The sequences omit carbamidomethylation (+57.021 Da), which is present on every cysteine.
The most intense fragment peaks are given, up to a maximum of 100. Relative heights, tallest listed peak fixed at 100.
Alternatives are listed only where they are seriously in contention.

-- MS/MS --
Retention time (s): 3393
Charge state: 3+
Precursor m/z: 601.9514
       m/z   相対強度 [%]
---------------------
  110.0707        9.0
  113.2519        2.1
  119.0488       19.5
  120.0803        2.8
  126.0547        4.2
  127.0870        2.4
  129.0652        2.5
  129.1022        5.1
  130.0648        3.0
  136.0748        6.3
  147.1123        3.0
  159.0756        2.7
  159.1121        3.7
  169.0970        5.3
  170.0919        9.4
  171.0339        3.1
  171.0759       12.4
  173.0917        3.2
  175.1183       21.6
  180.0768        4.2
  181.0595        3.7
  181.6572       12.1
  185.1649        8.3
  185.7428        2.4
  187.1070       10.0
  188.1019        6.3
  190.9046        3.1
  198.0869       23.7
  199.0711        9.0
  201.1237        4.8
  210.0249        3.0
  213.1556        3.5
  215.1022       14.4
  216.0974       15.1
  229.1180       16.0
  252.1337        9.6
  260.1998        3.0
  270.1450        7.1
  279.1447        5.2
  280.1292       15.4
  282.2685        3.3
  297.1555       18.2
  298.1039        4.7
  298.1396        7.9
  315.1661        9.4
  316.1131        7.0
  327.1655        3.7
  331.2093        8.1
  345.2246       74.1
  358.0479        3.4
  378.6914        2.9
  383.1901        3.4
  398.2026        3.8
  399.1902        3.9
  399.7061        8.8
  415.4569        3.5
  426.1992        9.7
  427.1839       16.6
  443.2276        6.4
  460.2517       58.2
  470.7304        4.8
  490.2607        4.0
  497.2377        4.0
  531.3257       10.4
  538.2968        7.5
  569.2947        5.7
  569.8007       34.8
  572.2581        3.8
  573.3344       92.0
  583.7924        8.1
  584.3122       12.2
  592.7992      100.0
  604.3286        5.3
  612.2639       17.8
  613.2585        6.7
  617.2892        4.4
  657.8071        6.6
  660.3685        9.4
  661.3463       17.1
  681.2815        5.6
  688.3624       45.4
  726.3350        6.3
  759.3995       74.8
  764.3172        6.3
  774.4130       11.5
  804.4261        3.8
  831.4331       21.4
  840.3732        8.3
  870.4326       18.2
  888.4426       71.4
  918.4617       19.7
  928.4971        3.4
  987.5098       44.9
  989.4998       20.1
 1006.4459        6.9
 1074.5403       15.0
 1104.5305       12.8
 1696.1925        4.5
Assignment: [-17.0265]-QLGAHCNIEHGCVVAR
Assignment confidence: highly likely, 90%
Alternative assignments: none close
Theoretical neutral mass: 1802.8305 Da
Bonds covered: 8 of 15
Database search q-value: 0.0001
Measured neutral mass: 1802.832 Da
Matched peaks:
110.0707  imm(H)
175.1183  y1
345.2246  y3
399.7061  y7++
572.2581  b10++
604.3286  y5
657.8071  y11++
661.3463  y6
726.3350  y12++
764.3172  b7
1006.4459  b9

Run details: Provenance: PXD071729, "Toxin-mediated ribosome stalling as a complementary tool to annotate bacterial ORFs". Sample origin: Mycobacterium tuberculosis H37Rv. Digestion of the proteins employed trypsin. Which instrument? Orbitrap Eclipse.